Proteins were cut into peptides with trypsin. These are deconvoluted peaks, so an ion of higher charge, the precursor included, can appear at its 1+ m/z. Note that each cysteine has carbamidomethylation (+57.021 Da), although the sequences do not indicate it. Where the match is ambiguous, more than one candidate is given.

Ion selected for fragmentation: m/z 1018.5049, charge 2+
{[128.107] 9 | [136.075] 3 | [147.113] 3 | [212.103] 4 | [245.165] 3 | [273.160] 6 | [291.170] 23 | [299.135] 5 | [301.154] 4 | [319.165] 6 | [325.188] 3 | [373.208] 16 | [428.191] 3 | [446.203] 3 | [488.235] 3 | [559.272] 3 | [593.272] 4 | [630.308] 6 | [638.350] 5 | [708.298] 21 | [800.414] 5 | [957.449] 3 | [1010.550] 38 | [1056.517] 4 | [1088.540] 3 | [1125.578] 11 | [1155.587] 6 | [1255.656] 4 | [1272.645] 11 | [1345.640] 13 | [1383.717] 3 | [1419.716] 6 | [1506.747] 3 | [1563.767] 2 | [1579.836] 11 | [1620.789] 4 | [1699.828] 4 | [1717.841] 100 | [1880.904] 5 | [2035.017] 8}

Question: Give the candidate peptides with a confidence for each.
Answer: [+42.0106]-LYPGGSFFDPLGLAADPEK (fairly high)

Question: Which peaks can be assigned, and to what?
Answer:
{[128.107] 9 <a1> | [136.075] 3 <Y immonium> | [147.113] 3 <y1> | [212.103] 4 <int. PGG> | [245.165] 3 <unassigned> | [273.160] 6 <unassigned> | [291.170] 23 <a2> | [299.135] 5 <int. PGGS> | [301.154] 4 <b2-18> | [319.165] 6 <b2> | [325.188] 3 <unassigned> | [373.208] 16 <y3> | [428.191] 3 <unassigned> | [446.203] 3 <int. PGGSF> | [488.235] 3 <y4> | [559.272] 3 <y5> | [593.272] 4 <int. PGGSFF> | [630.308] 6 <y6> | [638.350] 5 <unassigned> | [708.298] 21 <unassigned> | [800.414] 5 <y8> | [957.449] 3 <unassigned> | [1010.550] 38 <y10> | [1056.517] 4 <unassigned> | [1088.540] 3 <unassigned> | [1125.578] 11 <y11> | [1155.587] 6 <unassigned> | [1255.656] 4 <unassigned> | [1272.645] 11 <y12> | [1345.640] 13 <unassigned> | [1383.717] 3 <unassigned> | [1419.716] 6 <y13> | [1506.747] 3 <y14> | [1563.767] 2 <y15> | [1579.836] 11 <unassigned> | [1620.789] 4 <y16> | [1699.828] 4 <y17-18> | [1717.841] 100 <y17> | [1880.904] 5 <y18> | [2035.017] 8 <unassigned>}

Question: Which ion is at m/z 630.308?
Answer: Ion y6 is the peak at m/z 630.308: the last 6 residues (AADPEK), charge 1+.

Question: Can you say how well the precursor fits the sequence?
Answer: m/z (calc) = 1018.5042; error = +0.7 ppm.

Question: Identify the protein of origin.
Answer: Chlorophyll a-b binding protein, chloroplastic (LOC104249763, A0A1U7Z0W2, Nicotiana sylvestris), residues 209 to 227; it is shared, with other genes numbering 2.